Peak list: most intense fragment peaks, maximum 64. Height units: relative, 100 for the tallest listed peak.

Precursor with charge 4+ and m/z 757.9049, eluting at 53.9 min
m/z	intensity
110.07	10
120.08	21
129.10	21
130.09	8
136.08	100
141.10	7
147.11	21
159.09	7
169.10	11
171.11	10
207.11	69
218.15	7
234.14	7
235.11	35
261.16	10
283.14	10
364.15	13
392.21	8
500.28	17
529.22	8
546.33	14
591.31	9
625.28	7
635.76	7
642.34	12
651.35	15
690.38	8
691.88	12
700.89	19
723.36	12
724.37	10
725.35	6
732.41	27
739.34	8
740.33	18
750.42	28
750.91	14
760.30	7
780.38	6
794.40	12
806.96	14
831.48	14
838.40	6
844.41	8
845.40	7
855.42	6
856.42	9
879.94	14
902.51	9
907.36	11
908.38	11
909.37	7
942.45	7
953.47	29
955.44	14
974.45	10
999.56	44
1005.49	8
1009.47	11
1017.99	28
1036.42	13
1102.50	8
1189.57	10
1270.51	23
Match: ILHHRSDVLETVVLINPSDEAVSTEVR
Estimated probability: 0.90
Also possible: none
PTMs: none
Monoisotopic mass: 3027.5989 Da
Error: -2.8 ppm
Matched intensity: 15%
Residues the ladder does not order: I1-T11, I15-N16, P17-S18, D19-A21, S23-R27
Assigned peaks:
750.42: b13^2
700.89: b12^2
651.35: b11^2
806.96: b14^2
642.34: b11-H2O^2
691.88: b12-H2O^2
1189.57: y11
110.07: H immonium
591.31: y5
1005.49: y9
690.38: y6
Likely co-fragmented peptide: AYEFAERC(cam)NEPAVWSQLAK, 3+, precursor 757.03. Ions: y1 147.11, y2 218.15, b2 235.11, b3 364.15, y5 546.33, y6 732.41, y7 831.48, y8 902.51, y9 999.56, b10 1270.51

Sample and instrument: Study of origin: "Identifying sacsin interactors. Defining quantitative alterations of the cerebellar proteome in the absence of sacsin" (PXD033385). Organisms in this study: Homo sapiens and Mus musculus. The sample: strain: C57BL/6; material: cerebellum; genotype: Sacs knockout; extract: whole tissue lysate (8 M urea); method: Orbitrap Exploris 480. enzyme=trypsin. Fragmented using HCD.